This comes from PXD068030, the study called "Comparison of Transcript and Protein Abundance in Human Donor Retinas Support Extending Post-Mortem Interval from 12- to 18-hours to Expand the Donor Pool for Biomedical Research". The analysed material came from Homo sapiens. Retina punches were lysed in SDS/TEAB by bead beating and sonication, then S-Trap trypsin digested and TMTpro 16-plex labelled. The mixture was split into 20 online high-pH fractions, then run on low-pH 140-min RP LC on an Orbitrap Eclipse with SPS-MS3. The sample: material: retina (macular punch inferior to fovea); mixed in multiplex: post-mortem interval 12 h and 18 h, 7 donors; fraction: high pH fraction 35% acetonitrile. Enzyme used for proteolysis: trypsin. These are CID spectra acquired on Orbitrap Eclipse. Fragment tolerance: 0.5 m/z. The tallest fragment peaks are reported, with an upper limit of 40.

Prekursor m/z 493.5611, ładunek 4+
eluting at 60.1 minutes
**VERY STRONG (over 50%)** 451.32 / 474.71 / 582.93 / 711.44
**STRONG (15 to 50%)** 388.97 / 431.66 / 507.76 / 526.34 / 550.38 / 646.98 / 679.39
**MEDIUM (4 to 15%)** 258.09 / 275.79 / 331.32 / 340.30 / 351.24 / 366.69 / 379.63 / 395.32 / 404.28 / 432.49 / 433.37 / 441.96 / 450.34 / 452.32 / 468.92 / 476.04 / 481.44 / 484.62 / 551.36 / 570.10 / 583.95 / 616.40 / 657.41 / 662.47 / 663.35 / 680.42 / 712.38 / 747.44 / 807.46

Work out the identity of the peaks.
451.32 = y1 +K(tmtpro), 550.38 = y2 +V, 275.79 = y2++, 679.39 = y3 +E, 340.30 = y3++, 807.46 = y4 +Q, 404.28 = y4++, 526.34 = b3++ +(tmtpro)-K(tmtpro)QW, 582.93 = b4++ +L, 646.98 = b5++ +Q, 711.44 = b6++ +E, 662.47 = y3-NH3, 395.32 = y4-H2O++, 452.32 = y1 isotope, 551.36 = y2 isotope, 680.42 = y3 isotope

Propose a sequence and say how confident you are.
(tmtpro)-K(tmtpro)QWLQEVK(tmtpro)
Confidence in the match: secure
Next best: none

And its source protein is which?
Aspartate aminotransferase, mitochondrial (GOT2, P00505), residues 338 to 345.

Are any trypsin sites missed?
Cleavage was missed after K1, for a total of 1.

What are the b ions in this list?
b3, b4, b5 and b6.